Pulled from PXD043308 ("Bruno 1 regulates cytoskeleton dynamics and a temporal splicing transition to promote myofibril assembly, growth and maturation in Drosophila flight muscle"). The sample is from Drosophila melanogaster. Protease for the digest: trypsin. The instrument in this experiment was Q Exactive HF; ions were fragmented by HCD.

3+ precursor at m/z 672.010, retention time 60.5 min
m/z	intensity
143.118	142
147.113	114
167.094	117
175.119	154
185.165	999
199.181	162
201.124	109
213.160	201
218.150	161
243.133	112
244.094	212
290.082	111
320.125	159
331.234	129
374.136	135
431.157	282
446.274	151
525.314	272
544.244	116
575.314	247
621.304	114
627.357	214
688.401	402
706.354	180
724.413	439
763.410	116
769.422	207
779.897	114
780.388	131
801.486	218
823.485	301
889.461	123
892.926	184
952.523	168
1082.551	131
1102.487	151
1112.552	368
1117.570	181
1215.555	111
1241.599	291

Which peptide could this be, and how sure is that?
1) LVQDFGLEC(cam)EVAQH(cam)LAK (0.90)

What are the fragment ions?
y1 at 147.113, a2 at 185.165, y2-NH3 at 201.124, b2 at 213.160, y2 at 218.150, int(LE) at 243.133, int(QD) at 244.094, int(EC(cam)) at 290.082, int(DFG) at 320.125, y3 at 331.234, y4 at 525.314, y10²⁺ at 621.304, y12²⁺ at 706.354, y6 at 724.413, y13²⁺ at 779.897, y7 at 823.485, y15-NH3²⁺ at 892.926, y8 at 952.523, y9 at 1112.552, y10 at 1241.599